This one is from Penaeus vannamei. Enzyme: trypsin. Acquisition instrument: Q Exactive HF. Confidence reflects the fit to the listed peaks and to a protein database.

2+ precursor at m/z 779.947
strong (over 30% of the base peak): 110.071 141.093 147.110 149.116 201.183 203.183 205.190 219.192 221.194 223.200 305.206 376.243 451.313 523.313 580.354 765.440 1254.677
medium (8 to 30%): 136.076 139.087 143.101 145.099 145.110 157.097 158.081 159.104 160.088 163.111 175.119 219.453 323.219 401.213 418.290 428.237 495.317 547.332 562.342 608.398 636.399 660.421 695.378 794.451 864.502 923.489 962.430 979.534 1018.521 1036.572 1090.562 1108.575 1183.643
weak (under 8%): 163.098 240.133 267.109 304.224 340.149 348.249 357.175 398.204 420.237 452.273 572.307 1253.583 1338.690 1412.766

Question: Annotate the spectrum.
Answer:
451.313 → y1
580.354 → y2
695.378 → y3
794.451 → y4
923.489 → y5
1036.572 → y6
1183.643 → y7
376.243 → b1
523.313 → b2
636.399 → b3
765.440 → b4
864.502 → b5
979.534 → b6
1108.575 → b7
562.342 → y2-H2O
1090.562 → b7-H2O
348.249 → a1
495.317 → a2
608.398 → a3

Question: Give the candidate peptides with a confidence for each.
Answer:
1. (+304.21)-AFLEVN(+0.98)EK(+304.21): almost certain, 99%

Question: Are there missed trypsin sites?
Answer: Missed sites: 0.

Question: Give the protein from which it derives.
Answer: Serpin 3 (A0A0A0U6U7), residues 352 to 359 (other genes whose proteins hold it: 1).

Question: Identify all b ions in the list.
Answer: b1, b2, b3, b4, b5, b6 and b7.

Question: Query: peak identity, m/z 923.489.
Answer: The identity of the m/z 923.489 peak is y5: the last 5 residues (EVNEK), charge 1+.